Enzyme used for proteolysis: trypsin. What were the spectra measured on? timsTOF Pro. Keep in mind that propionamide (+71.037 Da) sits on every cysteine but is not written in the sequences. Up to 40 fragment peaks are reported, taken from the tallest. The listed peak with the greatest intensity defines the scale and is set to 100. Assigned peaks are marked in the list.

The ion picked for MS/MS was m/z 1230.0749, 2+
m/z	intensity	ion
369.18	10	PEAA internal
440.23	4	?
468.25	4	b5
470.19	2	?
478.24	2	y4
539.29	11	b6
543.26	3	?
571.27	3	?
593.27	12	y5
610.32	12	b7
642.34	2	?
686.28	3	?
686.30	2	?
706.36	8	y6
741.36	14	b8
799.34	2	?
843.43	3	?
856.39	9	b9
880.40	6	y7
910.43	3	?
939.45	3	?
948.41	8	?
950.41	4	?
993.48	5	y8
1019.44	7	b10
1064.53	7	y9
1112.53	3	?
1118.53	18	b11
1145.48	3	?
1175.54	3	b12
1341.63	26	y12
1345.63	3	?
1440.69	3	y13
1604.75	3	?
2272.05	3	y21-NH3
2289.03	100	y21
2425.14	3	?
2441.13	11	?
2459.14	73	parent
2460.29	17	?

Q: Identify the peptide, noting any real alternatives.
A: AVPEAAAMDYVGGYALCLDMTAR (0.99)

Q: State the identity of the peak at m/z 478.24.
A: m/z 478.24 = y4; the last 4 residues (MTAR), charge 1+.

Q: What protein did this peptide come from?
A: Oxaloacetate tautomerase FAHD1, mitochondrial (FAHD1, Q6P587), residues 81 to 103.

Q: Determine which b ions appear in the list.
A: b5, b6, b7, b8, b9, b10, b11 and b12.